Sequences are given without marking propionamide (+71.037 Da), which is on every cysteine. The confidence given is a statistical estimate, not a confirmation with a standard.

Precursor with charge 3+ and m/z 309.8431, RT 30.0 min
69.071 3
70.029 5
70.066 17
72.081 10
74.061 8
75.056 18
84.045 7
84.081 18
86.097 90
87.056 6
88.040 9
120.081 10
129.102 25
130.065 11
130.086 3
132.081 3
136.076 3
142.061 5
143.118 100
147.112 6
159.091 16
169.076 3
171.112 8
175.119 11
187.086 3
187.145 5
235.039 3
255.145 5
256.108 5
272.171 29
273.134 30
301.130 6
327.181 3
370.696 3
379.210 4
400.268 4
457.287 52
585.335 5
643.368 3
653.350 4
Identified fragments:
Imm-P 70.07
Imm-K-NH3 84.08
Imm-L/I 86.10
Imm-N 87.06
a2 143.12
Imm-W 159.09
b2 171.11
y1 175.12
y2-NH3 255.15
y2 272.17
internal NW-CO 273.13
internal NW 301.13
y6-NH3^2 370.70
y6^2 379.21
y3 400.27
y4 457.29
y5 643.37
Likeliest peptide: GINWGKPR
Confidence: very high
Calculated monoisotopic mass: 926.5086 Da | Error: -1.3 ppm | Intensity explained: 71% | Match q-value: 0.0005 | From protein: Ribosomal protein L15 (PANT1444_LOCUS1709, A0A7S0HAE4) | Neutral mass: 926.507 Da | Residues the ladder does not order: G1-I2

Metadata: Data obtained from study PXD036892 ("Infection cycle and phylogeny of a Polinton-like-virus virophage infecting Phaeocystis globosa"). Enzymatic digestion was performed using trypsin. Note that fragmentation was by HCD.